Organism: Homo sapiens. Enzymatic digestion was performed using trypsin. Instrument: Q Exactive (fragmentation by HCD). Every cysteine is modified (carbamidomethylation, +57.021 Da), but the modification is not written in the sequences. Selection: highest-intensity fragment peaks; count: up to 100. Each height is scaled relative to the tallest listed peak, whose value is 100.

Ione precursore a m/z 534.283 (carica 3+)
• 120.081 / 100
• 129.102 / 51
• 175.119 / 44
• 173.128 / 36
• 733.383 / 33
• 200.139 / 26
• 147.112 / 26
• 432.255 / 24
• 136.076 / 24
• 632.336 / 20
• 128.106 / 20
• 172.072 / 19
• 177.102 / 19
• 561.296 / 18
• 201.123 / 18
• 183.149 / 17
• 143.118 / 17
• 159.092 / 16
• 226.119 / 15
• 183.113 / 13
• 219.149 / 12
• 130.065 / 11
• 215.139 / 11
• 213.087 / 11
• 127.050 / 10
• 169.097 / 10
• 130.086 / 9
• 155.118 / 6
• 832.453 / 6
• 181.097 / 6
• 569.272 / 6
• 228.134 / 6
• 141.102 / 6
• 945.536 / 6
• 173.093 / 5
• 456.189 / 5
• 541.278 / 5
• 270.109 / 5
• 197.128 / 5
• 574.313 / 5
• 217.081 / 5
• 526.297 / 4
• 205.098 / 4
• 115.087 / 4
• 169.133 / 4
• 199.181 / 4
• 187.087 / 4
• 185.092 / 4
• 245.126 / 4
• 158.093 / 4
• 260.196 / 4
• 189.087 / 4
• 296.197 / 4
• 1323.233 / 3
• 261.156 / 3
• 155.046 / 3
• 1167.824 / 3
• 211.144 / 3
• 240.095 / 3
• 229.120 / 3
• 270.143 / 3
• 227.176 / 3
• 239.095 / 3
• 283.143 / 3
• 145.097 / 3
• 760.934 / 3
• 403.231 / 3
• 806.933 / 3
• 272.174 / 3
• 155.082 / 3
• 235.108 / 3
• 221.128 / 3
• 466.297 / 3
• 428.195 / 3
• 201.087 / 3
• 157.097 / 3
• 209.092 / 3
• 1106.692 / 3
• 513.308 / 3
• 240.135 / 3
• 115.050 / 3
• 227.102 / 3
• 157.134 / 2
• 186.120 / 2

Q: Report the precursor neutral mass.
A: Using (m/z − 1.00728) × 3, the mass is 1599.827 Da.

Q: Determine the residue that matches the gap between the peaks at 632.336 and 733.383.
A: With a residue mass of 101.048, threonine (T) matches the gap of 101.047.

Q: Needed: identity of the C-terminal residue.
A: Residue: arginine (R).

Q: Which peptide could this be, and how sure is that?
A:
#1 VTPDGWLVTAEGLSR, almost certain

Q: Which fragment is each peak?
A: y1-NH3 158.093 | imm W 159.092 | a2 173.128 | y1 175.119 | b2-H2O 183.113 | b2 201.123 | y2-NH3 245.126 | int PDG 270.109 | y4 432.255 | int PDGW 456.189 | y5 561.296 | int PDGWL 569.272 | y6 632.336 | y7 733.383 | y8 832.453 | y9 945.536

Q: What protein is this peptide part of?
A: Protocadherin Fat 2 (FAT2, Q9NYQ8), residues 3477 to 3491.

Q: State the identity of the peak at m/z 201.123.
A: At m/z 201.123: b2, corresponding to the first 2 residues (VT), charge 1+.

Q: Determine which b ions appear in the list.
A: b2.

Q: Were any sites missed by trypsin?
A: None were missed.